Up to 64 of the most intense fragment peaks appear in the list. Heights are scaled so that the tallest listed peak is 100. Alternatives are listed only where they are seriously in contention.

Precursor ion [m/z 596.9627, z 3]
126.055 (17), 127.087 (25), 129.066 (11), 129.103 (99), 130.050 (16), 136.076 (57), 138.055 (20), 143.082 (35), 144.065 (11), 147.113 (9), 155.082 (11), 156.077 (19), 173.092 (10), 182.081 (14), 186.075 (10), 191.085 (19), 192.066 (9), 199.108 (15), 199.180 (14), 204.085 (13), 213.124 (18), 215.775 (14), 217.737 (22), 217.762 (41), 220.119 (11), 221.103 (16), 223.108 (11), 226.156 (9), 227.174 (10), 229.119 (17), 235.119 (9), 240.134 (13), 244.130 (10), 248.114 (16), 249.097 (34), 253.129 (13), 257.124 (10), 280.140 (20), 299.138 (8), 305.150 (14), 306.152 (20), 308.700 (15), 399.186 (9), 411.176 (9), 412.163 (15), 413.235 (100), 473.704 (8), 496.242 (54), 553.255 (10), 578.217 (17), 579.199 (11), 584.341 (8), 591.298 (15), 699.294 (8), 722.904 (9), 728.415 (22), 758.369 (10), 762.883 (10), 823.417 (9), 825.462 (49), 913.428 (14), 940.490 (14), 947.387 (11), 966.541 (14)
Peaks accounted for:
- 182.081: y1
- 728.415: y5
- 825.462: y6
- 413.235: y6^2
- 940.490: y7
- 248.114: b2-H2O
- 249.097: b2-NH3
- 411.176: b3-H2O
- 412.163: b3-NH3
- 947.387: b7-NH3
- 473.704: b7-H2O^2
- 136.076: immonium Y
Sequence: QHYYEKDPKRVYY 0.90
Modified residues: none
Elemental formula: C84H117N21O23
Theoretical neutral mass: 1787.8631 Da
Cleavages seen: 4 of 12
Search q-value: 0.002
Species: Hermetia illucens

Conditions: Source organism: Hermetia illucens. Experimental condition: material: whole larvae; time: fifth-instar larvae, 24 h after challenge; treatment: untreated control; extract: 8 M urea lysate, ultrafiltration filtrate (peptides). Data were acquired on peptides that had not been treated with a protease. Note that the data were acquired on Q Exactive HF-X with HCD fragmentation.